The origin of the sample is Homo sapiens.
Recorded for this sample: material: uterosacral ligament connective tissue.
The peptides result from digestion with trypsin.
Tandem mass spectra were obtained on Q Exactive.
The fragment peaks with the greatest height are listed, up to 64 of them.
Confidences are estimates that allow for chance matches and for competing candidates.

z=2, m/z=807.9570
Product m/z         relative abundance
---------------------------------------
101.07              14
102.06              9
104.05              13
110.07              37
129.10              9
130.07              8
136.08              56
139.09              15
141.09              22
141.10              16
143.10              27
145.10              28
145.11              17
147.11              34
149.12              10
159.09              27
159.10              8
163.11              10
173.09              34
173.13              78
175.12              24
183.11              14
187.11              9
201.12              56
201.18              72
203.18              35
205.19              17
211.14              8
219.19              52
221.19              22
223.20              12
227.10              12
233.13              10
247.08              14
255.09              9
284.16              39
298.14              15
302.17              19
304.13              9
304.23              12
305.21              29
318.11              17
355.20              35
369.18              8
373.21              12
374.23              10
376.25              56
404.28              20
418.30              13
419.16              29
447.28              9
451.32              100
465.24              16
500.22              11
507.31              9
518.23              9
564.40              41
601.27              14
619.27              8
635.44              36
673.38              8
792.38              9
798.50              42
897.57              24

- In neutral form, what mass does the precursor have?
  1613.899 Da, calculated as (m/z − 1.00728) × 2.

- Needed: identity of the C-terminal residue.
  K, lysine.

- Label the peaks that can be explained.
  104.05	imm M
136.08	imm Y
173.13	a2
183.11	b2-H2O
201.12	b2
284.16	b3-H2O
302.17	b3
304.13	internal TAM
318.11	internal AMD
355.20	b4-H2O
373.21	b4
419.16	internal TAMD
451.32	y1
564.40	y2
601.27	b6-H2O
619.27	b6
635.44	y3
798.50	y4
897.57	y5

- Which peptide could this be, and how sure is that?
  TVTAMDVVYALK[iTRAQ8plex]
Confidence in the match: 0.99
Close rivals: none found